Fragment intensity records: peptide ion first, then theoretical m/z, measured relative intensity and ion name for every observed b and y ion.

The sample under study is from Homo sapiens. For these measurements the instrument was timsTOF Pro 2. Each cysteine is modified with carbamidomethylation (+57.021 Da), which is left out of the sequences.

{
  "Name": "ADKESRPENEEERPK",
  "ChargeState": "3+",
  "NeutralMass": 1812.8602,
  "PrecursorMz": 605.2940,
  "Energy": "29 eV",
  "ions": [[444.209, 35, "b(4)"], [457.222, 64, "b(8) 2+"], [514.244, 95, "b(9) 2+"], [685.837, 100, "y(11) 2+"], [687.342, 35, "b(6)"], [750.358, 61, "y(12) 2+"], [814.405, 60, "y(13) 2+"], [871.919, 35, "y(14) 2+"], [901.437, 56, "y(7)"], [1127.533, 29, "y(9)"]]
}

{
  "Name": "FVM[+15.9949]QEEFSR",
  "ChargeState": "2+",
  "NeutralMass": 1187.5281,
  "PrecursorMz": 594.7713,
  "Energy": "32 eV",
  "ions": [[247.144, 41, "b(2)"], [262.151, 14, "y(2)"], [394.180, 27, "b(3)"], [409.219, 36, "y(3)"], [522.238, 41, "b(4)"], [538.262, 25, "y(4)"], [667.305, 100, "y(5)"], [795.363, 39, "y(6)"], [942.399, 98, "y(7)"], [1041.467, 12, "y(8)"]]
}

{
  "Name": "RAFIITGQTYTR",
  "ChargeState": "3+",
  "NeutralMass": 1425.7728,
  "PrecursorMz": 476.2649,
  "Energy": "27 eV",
  "ions": [[375.214, 48, "b(3)"], [439.230, 50, "y(3)"], [488.298, 78, "b(4)"], [540.278, 65, "y(4)"], [601.382, 100, "b(5)"], [668.336, 69, "y(5)"], [725.358, 76, "y(6)"], [759.451, 56, "b(7)"], [826.405, 100, "y(7)"]]
}

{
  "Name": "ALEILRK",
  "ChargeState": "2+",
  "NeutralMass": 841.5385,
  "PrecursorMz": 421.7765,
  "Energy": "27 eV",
  "ions": [[303.214, 2, "y(2)"], [314.171, 20, "b(3)"], [416.298, 22, "y(3)"], [529.382, 44, "y(4)"], [658.425, 100, "y(5)"], [696.440, 16, "b(6)"], [771.509, 20, "y(6)"]]
}

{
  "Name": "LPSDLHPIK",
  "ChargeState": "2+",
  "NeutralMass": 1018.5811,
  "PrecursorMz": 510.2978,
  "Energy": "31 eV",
  "ions": [[211.144, 86, "b(2)"], [260.197, 98, "y(2)"], [357.250, 73, "y(3)"], [413.203, 64, "b(4)"], [607.393, 77, "y(5)"], [663.346, 45, "b(6)"], [722.420, 88, "y(6)"], [760.399, 60, "b(7)"], [809.452, 100, "y(7)"], [906.504, 63, "y(8)"]]
}

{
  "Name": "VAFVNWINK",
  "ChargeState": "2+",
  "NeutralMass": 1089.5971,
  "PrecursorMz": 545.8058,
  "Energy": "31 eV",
  "ions": [[261.156, 34, "y(2)"], [374.240, 29, "y(3)"], [560.319, 58, "y(4)"], [674.362, 25, "y(5)"], [717.372, 26, "b(6)"], [773.430, 38, "y(6)"], [830.456, 37, "b(7)"], [920.499, 100, "y(7)"], [944.499, 33, "b(8)"], [991.536, 18, "y(8)"]]
}

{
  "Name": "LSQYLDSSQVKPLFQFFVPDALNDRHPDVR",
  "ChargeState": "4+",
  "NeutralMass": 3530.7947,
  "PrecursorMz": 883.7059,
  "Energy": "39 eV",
  "ions": [[274.187, 68, "y(2)"], [492.245, 33, "b(4)"], [605.329, 100, "b(5)"], [702.853, 98, "y(12) 2+"], [720.356, 38, "b(6)"], [752.387, 92, "y(13) 2+"], [803.927, 66, "b(14) 2+"], [825.921, 70, "y(14) 2+"], [867.957, 85, "b(15) 2+"], [894.420, 67, "b(8)"], [899.455, 68, "y(15) 2+"], [941.491, 52, "b(16) 2+"], [963.484, 54, "y(16) 2+"], [1022.479, 52, "b(9)"], [1121.547, 77, "b(10)"], [1142.087, 86, "y(19) 2+"]]
}

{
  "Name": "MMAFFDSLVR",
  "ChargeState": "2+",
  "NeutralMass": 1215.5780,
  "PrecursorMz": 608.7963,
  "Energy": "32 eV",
  "ions": [[263.088, 61, "b(2)"], [274.187, 100, "y(2)"], [334.125, 54, "b(3)"], [474.303, 56, "y(4)"], [589.330, 42, "y(5)"], [736.399, 93, "y(6)"], [883.467, 42, "y(7)"], [954.504, 79, "y(8)"], [1085.545, 46, "y(9)"]]
}

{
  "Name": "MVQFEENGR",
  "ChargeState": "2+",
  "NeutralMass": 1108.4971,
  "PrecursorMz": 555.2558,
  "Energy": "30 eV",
  "ions": [[231.116, 27, "b(2)"], [346.183, 64, "y(3)"], [359.175, 44, "b(3)"], [475.226, 47, "y(4)"], [604.269, 80, "y(5)"], [751.337, 49, "y(6)"], [879.396, 100, "y(7)"], [978.464, 53, "y(8)"]]
}

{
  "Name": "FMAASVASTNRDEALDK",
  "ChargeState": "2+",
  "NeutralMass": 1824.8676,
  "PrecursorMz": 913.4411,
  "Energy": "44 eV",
  "ions": [[375.224, 100, "y(3)"], [575.304, 73, "y(5)"], [607.291, 36, "b(6)"], [960.474, 50, "y(8)"], [1148.554, 72, "y(10)"], [1219.591, 68, "y(11)"], [1251.579, 43, "b(12)"], [1318.660, 38, "y(12)"], [1405.692, 7, "y(13)"]]
}

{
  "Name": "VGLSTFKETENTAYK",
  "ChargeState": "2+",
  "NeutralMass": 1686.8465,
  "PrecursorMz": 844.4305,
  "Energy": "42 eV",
  "ions": [[605.329, 67, "b(6)"], [826.394, 100, "y(7)"], [862.467, 73, "b(8)"], [955.437, 66, "y(8)"], [1083.532, 91, "y(9)"], [1230.600, 98, "y(10)"], [1418.680, 58, "y(12)"]]
}

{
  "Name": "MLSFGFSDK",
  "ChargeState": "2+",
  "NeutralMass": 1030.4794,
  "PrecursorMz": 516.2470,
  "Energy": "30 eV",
  "ions": [[349.172, 96, "y(3)"], [496.240, 75, "y(4)"], [553.262, 100, "y(5)"], [700.330, 91, "y(6)"], [787.362, 74, "y(7)"], [900.446, 78, "y(8)"]]
}

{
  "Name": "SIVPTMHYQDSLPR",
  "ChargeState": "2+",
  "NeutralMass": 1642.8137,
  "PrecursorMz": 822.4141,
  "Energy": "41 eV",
  "ions": [[300.192, 93, "b(3)"], [385.256, 63, "y(3)"], [472.288, 72, "y(4)"], [715.373, 93, "y(6)"], [766.392, 98, "b(7)"], [878.437, 53, "y(7)"], [1015.496, 100, "y(8)"], [1146.536, 88, "y(9)"], [1344.636, 61, "y(11)"]]
}

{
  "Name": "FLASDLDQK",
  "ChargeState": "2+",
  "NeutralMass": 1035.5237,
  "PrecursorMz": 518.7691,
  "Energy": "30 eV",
  "ions": [[261.160, 43, "b(2)"], [275.171, 84, "y(2)"], [390.198, 59, "y(3)"], [503.282, 82, "y(4)"], [618.309, 50, "y(5)"], [705.341, 39, "y(6)"], [762.367, 100, "b(7)"], [776.378, 52, "y(7)"]]
}